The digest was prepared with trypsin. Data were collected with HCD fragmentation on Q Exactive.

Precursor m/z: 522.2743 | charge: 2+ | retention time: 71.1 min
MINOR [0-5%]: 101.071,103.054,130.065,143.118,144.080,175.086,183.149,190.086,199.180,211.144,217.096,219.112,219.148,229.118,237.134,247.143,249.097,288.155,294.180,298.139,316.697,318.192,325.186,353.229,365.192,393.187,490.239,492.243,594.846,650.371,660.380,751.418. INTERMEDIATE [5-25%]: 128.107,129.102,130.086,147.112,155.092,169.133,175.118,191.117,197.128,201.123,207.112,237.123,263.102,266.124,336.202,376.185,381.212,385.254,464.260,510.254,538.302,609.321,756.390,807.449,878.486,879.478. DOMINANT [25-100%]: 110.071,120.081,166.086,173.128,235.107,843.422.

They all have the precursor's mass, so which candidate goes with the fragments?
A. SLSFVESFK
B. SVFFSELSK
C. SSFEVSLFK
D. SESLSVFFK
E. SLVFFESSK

Best fit: A
Compare the matched b and y ions: 9 for A, 1 for B, 2 for C, 2 for D and 3 for E.

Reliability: high
Fragment assignments: Imm-F (120.081), y1-H2O (129.102), y1-NH3 (130.086), y1 (147.112), a2 (173.128), b2 (201.123), internal-SF-CO (207.112), internal-SF-H2O (217.096), internal-FV-CO (219.148), internal-VE (229.118), internal-SF (235.107), internal-FV (247.143), b3 (288.155), y2 (294.180), internal-FVE (376.185), y3 (381.212), y4-H2O (492.243), y4 (510.254), y5 (609.321), y6 (756.390), y7 (843.422)